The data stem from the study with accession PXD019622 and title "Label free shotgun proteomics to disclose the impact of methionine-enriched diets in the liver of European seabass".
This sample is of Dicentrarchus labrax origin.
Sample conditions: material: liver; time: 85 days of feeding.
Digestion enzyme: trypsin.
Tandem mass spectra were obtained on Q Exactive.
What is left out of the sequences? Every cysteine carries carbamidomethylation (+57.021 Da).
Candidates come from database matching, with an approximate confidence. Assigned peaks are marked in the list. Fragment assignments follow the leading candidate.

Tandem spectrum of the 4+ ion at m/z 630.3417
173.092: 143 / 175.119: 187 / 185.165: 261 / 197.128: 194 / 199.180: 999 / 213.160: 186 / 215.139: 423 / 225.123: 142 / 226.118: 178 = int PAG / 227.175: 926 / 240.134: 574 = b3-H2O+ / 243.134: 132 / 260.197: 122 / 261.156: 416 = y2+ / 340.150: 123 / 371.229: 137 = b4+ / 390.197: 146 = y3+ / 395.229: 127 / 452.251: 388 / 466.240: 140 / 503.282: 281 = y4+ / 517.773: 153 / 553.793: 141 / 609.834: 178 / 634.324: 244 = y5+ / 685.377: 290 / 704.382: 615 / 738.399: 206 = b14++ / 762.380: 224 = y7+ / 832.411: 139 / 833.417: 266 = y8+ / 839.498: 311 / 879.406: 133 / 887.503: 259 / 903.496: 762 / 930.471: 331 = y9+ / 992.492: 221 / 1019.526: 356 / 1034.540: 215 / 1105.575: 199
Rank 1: GTVIIIANHGDRIDIPAGAMLENK
Certainty: probable, 90%
Mass error: +0.1 ppm | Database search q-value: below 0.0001 | Organism: Dicentrarchus labrax | Order taken from the database: G1-I4, I5-D14, G18-A19, N23-K24